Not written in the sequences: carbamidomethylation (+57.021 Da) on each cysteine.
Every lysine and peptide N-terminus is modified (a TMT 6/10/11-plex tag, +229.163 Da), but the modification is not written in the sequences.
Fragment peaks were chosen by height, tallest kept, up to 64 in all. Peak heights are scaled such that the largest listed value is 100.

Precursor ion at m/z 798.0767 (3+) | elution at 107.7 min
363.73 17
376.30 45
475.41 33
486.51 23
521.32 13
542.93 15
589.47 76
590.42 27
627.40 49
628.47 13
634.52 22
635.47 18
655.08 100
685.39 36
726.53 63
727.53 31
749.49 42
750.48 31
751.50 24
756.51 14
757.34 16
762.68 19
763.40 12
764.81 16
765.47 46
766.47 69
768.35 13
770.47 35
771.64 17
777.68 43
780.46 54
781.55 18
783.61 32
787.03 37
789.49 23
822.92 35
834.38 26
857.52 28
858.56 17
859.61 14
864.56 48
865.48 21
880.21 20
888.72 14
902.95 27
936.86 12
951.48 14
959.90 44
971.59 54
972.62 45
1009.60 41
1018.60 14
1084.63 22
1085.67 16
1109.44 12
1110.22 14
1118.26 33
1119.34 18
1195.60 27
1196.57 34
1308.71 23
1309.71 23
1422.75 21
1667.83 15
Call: QYLDDCGNIINMHNVK (0.99)
Modifications: only the fixed ones; Formula: C97[13C]8H168N26[15N]2O31S2; Theoretical neutral mass: 2391.2081 Da; Mass error: +0.1 ppm; Share of listed intensity explained: 49%; Bond coverage: 12 of 15; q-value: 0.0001; Protein: Cyclin-dependent kinase 16 (CDK16, Q00536); Protein positions: 249-264; Species: Homo sapiens; Order not fixed by the main ion series: Q1-Y2, C6-N8
What each peak is:
376.30 y1
475.41 y2
589.47 y3
726.53 y4
363.73 y4^2
857.52 y5
971.59 y6
486.51 y6^2
1084.63 y7
764.81 y11^2
880.21 y13^2
936.86 y14^2
521.32 b2
634.52 b3
749.49 b4
864.56 b5
1195.60 b8
1308.71 b9
655.08 b9^2
768.35 b11^2
834.38 b12^2
959.90 b14^2
542.93 y7^2 or y12-H2O^3
590.42 y3 M+1
727.53 y4 M+1
858.56 y5 M+1
865.48 b5 M+1
1085.67 y7 M+1
1309.71 b9 M+1

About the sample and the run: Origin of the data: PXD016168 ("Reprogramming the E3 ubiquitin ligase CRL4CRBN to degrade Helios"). Organism of origin: Homo sapiens. Recorded for this sample: run type: fraction series; strain: Jurkat; material: cells; health: T-cell acute lymphoblastic leukemia cell line; time: 4 hours; tmt channels: vehicle (DMSO) x3, ALV1 1 µM, ALV2 1 µM; fraction: 12. Peptides were produced with trypsin as the protease. Note that the data were acquired on Orbitrap Fusion Lumos with CID fragmentation. The fragment scans are low resolution (about ±0.5 m/z).